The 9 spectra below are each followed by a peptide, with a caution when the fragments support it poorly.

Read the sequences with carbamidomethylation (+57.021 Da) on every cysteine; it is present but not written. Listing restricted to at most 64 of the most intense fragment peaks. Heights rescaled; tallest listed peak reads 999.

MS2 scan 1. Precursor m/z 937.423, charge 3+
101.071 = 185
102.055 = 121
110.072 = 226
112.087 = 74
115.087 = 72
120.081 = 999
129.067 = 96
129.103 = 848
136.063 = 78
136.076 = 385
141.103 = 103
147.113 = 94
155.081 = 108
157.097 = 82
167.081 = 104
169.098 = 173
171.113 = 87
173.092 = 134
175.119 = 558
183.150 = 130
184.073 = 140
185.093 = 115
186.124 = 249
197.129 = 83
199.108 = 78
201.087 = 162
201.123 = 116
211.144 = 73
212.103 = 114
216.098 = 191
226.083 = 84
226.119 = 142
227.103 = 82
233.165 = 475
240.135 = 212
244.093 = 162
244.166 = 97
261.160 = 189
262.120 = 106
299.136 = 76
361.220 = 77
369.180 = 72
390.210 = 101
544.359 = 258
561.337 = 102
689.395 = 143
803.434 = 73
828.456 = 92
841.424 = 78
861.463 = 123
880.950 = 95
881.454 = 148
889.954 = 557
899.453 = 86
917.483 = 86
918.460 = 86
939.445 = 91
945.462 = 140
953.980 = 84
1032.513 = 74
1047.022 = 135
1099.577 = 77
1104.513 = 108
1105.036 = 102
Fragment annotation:
| m/z | ion |
|---|---|
| 102.055 | Imm-E |
| 112.087 | Imm-R-NH3 |
| 120.081 | Imm-F |
| 169.098 | b2-NH3 |
| 175.119 | y1 |
| 186.124 | b2 |
| 216.098 | int. GAS |
| 361.220 | y3 |
| 561.337 | y5 |
| 689.395 | y7 |
| 803.434 | y8 |
| 917.483 | y9 |
| 1032.513 | y10 |
Best candidate: GKTDSWFNKENTNSS(ph)DNNGASLSVR picked at isotope +2
Posterior probability: 30%
Alternatives: GKTDSWFNKENTNS(ph)SDNNGASLSVR picked at isotope +2 15%; GKTDS(ph)WFNKENTNSSDNNGASLSVR picked at isotope +2 15%; GKT(ph)DSWFNKENTNSSDNNGASLSVR picked at isotope +2 10%; something else 30%

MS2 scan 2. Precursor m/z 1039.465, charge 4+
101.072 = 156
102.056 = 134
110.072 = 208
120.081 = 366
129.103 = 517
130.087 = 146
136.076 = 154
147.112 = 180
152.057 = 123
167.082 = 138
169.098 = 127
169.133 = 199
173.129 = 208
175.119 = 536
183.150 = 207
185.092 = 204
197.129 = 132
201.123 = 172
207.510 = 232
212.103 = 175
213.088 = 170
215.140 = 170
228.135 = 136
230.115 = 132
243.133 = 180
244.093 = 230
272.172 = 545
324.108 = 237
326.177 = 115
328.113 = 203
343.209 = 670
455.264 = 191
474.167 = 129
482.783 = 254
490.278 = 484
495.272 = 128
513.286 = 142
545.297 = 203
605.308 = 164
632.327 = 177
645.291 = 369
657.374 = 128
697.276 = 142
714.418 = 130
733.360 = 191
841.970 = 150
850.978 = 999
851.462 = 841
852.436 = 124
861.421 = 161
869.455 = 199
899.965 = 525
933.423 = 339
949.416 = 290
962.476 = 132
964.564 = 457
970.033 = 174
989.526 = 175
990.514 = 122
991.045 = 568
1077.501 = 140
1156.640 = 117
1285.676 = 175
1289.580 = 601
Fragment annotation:
| m/z | ion |
|---|---|
| 101.072 | Imm-Q |
| 102.056 | Imm-E |
| 110.072 | Imm-H |
| 120.081 | Imm-F |
| 175.119 | y1 |
| 324.108 | b2 |
| 326.177 | y3-NH3 |
| 328.113 | int. PDD |
| 343.209 | y3 |
| 490.278 | y4 |
| 605.308 | y5 |
| 645.291 | y11^2+ |
| 697.276 | b5 |
| 733.360 | y6 |
| 861.421 | y7 |
| 962.476 | y8 |
| 1077.501 | y9 |
| 1289.580 | y11 |
Best candidate: RS(ph)PEFSTNGTDQAEQEVHLGSSALLEPDDTQQDFPAR picked at isotope +2
Posterior probability: 85%
Alternatives: something else 15%
Molecular formula: C171H263N50O69P; Organism: Neurospora crassa; Residues whose order the peaks leave open: R1-S2, P3-F5, S6-E26, P27-D28, P35-A36

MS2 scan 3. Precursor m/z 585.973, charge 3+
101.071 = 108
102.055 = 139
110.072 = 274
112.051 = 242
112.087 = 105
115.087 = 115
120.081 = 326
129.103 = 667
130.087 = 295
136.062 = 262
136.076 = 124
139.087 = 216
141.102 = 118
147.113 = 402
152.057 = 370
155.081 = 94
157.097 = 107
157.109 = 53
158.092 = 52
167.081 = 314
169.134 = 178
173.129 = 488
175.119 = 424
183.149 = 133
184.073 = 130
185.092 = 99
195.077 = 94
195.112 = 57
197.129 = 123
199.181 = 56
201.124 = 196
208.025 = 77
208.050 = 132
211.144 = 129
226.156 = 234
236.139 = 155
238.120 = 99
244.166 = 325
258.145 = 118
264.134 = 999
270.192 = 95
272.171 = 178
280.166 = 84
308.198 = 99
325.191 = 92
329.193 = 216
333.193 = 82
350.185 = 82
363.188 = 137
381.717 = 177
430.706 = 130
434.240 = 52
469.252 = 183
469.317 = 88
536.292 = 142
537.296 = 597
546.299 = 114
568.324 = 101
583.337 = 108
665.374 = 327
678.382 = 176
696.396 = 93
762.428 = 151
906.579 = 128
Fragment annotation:
| m/z | ion |
|---|---|
| 112.087 | Imm-R-NH3 |
| 157.109 | y1-H2O |
| 158.092 | y1-NH3 |
| 173.129 | a2 |
| 175.119 | y1 |
| 201.124 | b2 |
| 280.166 | b3-H2O |
| 308.198 | int. LPP |
| 329.193 | y3 |
| 333.193 | y7-H3PO4^2+ |
| 381.717 | y8-H3PO4^2+ |
| 430.706 | y8^2+ |
| 469.252 | y5-H3PO4 |
| 568.324 | y6-H3PO4 |
| 665.374 | y7-H3PO4 |
| 678.382 | b7-H2O |
| 696.396 | b7 |
| 762.428 | y8-H3PO4 |
Best candidate: SLPPLSTLSPPVAS(ph)PGR
Posterior probability: 99%
Molecular formula: C75H127N20O26P; Organism: Neurospora crassa; Termini: one end was not made by the enzyme; Residues whose order the peaks leave open: S1-L2, P3-T7, L8-S9, P10-S14, P15-G16

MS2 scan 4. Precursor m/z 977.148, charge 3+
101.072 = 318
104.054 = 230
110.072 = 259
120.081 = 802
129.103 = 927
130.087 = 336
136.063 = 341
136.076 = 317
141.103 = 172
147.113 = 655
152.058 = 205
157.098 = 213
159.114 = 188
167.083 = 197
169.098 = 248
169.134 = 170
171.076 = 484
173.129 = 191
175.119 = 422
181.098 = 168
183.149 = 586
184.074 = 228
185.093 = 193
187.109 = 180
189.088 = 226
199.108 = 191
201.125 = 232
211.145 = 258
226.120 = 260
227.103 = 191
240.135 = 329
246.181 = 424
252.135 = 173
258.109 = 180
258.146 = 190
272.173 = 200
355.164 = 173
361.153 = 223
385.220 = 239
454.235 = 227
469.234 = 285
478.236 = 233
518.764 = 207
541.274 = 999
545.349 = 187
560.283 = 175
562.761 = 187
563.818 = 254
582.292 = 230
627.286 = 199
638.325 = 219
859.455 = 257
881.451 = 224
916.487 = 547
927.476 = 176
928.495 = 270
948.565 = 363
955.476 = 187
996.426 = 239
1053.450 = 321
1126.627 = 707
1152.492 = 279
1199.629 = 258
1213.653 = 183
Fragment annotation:
| m/z | ion |
|---|---|
| 101.072 | Imm-Q |
| 129.103 | y1-H2O |
| 130.087 | y1-NH3 |
| 136.076 | Imm-Y |
| 147.113 | y1 |
| 240.135 | int. GVT-H2O |
| 246.181 | y2 |
| 258.146 | int. GVT |
| 385.220 | b3 |
| 454.235 | b4-H2O |
| 478.236 | b9-H3PO4^2+ |
| 541.274 | b5-H3PO4 |
| 545.349 | y4 |
| 563.818 | y10^2+ |
| 582.292 | int. PLGGEQ |
| 627.286 | b11^2+ |
| 638.325 | b6-H3PO4 |
| 859.455 | y7 |
| 916.487 | y8 |
| 955.476 | b9-H3PO4 |
| 996.426 | b8 |
| 1053.450 | b9 |
| 1126.627 | y10 |
| 1152.492 | b10 |
| 1213.653 | y11 |
Best candidate: RLDSS(ph)PPYGVTSVSTSSPLGGEQWIVK picked at isotope +2
Posterior probability: 70%
Alternatives: RLDS(ph)SPPYGVTSVSTSSPLGGEQWIVK picked at isotope +2 30%
Organism: Neurospora crassa

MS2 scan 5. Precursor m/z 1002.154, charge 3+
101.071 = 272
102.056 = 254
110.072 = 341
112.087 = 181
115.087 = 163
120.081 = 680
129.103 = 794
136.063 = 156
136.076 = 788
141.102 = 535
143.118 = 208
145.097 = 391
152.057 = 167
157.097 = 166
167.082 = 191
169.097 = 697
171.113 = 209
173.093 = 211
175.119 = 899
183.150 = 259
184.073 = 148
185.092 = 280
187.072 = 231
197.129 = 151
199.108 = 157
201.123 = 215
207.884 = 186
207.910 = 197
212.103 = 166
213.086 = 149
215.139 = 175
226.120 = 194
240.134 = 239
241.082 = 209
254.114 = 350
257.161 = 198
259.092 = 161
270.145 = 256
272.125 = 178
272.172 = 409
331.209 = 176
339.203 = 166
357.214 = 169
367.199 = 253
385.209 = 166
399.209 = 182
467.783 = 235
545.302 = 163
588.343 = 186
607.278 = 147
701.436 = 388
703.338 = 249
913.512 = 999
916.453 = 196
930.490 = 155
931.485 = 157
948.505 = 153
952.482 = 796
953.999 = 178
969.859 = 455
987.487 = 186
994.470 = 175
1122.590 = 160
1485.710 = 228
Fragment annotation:
| m/z | ion |
|---|---|
| 101.071 | Imm-Q |
| 102.056 | Imm-E |
| 112.087 | Imm-R-NH3 |
| 120.081 | b2-H2O^2+ |
| 136.076 | Imm-Y |
| 175.119 | y1 |
| 240.134 | b2-NH3 |
| 257.161 | b2 |
| 272.172 | y2 |
| 588.343 | y5 |
| 701.436 | y6 |
| 913.512 | y8 |
| 994.470 | b9-H2O |
| 1485.710 | y13 |
Best candidate: KQS(ph)IVSTSTYSAALGEEEQPDLSTKPR picked at isotope +2
Posterior probability: 30%
Alternatives: KQSIVS(ph)TSTYSAALGEEEQPDLSTKPR picked at isotope +2 25%; KQSIVSTSTY(ph)SAALGEEEQPDLSTKPR picked at isotope +2 10%; KQSIVST(ph)STYSAALGEEEQPDLSTKPR picked at isotope +2 5%; something else 30%

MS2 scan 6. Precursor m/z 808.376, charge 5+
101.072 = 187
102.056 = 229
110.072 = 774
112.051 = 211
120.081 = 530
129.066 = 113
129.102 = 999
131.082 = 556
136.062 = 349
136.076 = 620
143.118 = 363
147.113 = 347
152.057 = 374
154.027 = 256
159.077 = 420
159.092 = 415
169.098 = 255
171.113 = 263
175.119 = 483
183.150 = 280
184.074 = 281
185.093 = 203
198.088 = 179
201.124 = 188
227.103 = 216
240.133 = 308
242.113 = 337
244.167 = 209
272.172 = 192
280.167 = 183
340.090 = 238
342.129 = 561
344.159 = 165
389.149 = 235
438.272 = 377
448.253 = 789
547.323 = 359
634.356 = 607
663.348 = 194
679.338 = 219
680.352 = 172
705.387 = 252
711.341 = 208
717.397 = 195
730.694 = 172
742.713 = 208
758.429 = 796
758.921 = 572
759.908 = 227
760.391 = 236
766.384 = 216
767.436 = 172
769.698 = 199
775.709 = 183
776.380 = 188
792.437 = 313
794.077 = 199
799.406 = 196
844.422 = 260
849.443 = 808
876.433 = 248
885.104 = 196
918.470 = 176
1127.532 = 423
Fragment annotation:
| m/z | ion |
|---|---|
| 101.072 | Imm-Q |
| 102.056 | Imm-E |
| 110.072 | Imm-H |
| 131.082 | a2 |
| 136.076 | Imm-Y |
| 159.077 | b2 |
| 175.119 | y1 |
| 242.113 | b3-H3PO4 |
| 340.090 | b3 |
| 448.253 | y4 |
| 547.323 | y5 |
| 634.356 | y6 |
| 705.387 | y7 |
| 849.443 | y9 |
| 1127.532 | y33^3+ |
Best candidate: SAT(ph)PYGQNHAGS(ph)AIPRPVLETQHAATGSEVGSASVSVSR picked at isotope +1
Posterior probability: 15%
Alternatives: SAT(ph)PYGQNHAGSAIPRPVLET(ph)QHAATGSEVGSASVSVSR picked at isotope +1 10%; SAT(ph)PYGQNHAGSAIPRPVLETQHAATGS(ph)EVGSASVSVSR picked at isotope +1 10%; SAT(ph)PYGQNHAGSAIPRPVLETQHAAT(ph)GSEVGSASVSVSR picked at isotope +1 5%; something else 60%

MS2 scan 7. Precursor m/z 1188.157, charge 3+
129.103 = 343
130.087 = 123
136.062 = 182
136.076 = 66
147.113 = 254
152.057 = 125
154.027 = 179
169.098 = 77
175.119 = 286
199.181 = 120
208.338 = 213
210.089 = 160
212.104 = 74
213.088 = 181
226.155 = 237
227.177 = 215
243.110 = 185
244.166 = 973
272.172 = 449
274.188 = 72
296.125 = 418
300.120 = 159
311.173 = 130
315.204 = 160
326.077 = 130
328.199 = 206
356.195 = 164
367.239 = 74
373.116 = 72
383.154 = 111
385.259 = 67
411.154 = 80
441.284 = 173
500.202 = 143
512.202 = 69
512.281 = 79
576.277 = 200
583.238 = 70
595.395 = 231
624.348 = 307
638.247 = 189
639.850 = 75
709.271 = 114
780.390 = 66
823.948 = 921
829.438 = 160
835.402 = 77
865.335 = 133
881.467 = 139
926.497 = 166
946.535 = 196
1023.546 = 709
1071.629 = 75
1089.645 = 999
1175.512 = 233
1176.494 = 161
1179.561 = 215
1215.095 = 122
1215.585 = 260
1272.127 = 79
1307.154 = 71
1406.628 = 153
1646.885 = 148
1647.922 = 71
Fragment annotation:
| m/z | ion |
|---|---|
| 129.103 | y1-H2O |
| 130.087 | y1-NH3 |
| 147.113 | y1 |
| 226.155 | y2-H2O |
| 244.166 | y2 |
| 315.204 | y3 |
| 326.077 | b3 |
| 512.281 | y10^2+ |
| 624.348 | int. PLRQE |
| 823.948 | y15^2+ |
| 829.438 | y8 |
| 881.467 | y16^2+ |
| 926.497 | y9 |
| 1023.546 | y10 |
| 1646.885 | y15 |
Best candidate: GST(ph)PDS(ph)EALAS(ph)SDDEVDPLRQEPPPTSTQAPK
Posterior probability: 20%
Alternatives: GST(ph)PDSEALAS(ph)S(ph)DDEVDPLRQEPPPTSTQAPK 15%; GST(ph)PDS(ph)EALASS(ph)DDEVDPLRQEPPPTSTQAPK 15%; GS(ph)TPDS(ph)EALAS(ph)SDDEVDPLRQEPPPTSTQAPK 10%; something else 40%

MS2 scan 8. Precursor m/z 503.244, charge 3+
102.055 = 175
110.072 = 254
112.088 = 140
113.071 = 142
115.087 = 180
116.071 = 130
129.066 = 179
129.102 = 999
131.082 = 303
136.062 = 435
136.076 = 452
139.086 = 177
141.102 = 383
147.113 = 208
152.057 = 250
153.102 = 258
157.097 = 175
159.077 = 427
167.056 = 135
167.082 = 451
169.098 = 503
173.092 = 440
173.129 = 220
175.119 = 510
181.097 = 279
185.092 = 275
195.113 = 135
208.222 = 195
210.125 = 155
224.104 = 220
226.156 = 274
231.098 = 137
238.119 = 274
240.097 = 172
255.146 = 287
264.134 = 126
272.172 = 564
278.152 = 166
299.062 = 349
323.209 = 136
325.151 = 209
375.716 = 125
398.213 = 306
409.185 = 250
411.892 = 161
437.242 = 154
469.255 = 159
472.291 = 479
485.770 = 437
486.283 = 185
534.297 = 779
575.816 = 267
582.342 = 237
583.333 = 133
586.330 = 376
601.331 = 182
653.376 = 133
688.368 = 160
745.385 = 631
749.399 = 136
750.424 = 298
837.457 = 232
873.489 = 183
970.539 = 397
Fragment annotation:
| m/z | ion |
|---|---|
| 102.055 | Imm-E |
| 112.088 | Imm-R-NH3 |
| 131.082 | a2 |
| 159.077 | b2 |
| 175.119 | y1 |
| 255.146 | y2-NH3 |
| 272.172 | y2 |
| 323.209 | int. PPK |
| 437.242 | y8^2+ |
| 472.291 | y4 |
| 485.770 | y9^2+ |
| 534.297 | y10^2+ |
| 575.816 | y11-H3PO4^2+ |
| 601.331 | y5 |
| 688.368 | y6 |
| 745.385 | y7 |
| 873.489 | y8 |
| 970.539 | y9 |
Best candidate: TGTT(ph)PPKGSESIPR
Posterior probability: 95%
Molecular formula: C60H103N18O25P; Organism: Neurospora crassa; Termini: one end was not made by the enzyme; Residues whose order the peaks leave open: T1-G2, T3-T4, S11-I12

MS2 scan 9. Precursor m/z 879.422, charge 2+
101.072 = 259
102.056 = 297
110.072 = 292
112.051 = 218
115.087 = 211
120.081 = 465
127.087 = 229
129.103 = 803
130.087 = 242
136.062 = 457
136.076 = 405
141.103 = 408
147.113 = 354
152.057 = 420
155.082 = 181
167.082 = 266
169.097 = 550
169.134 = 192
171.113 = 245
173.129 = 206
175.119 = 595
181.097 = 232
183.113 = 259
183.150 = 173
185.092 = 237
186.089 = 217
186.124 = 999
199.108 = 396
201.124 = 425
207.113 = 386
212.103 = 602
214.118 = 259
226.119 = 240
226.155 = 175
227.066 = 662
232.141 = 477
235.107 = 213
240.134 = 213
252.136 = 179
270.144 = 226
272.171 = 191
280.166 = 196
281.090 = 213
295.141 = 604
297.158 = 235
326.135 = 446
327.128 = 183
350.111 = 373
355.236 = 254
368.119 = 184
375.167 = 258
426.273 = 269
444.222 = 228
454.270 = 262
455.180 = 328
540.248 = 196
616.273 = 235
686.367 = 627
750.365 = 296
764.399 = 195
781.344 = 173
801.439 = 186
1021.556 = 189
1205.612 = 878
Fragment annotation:
| m/z | ion |
|---|---|
| 101.072 | Imm-Q |
| 175.119 | y1 |
| 183.113 | b2-H3PO4 |
| 270.144 | b3-H3PO4 |
| 281.090 | b2 |
| 350.111 | b3-H2O |
| 368.119 | b3 |
| 454.270 | b5-H3PO4 |
| 686.367 | y14-H2O^2+ |
| 1205.612 | y12 |
Best candidate: S(ph)ISLAPSSGLSSSVQTR picked at isotope +1
Posterior probability: 45%
Alternatives: SIS(ph)LAPSSGLSSSVQTR picked at isotope +1 15%; something else 40%

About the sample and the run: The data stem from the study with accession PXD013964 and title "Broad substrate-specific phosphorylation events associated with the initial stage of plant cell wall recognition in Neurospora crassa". The sample analysed here came from Neurospora crassa. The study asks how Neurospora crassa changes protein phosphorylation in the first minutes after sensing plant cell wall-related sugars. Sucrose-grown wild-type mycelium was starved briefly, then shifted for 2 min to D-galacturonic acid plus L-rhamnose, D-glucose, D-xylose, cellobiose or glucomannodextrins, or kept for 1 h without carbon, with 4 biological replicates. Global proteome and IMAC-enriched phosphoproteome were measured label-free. Digest: trypsin. Instrument used: Q Exactive.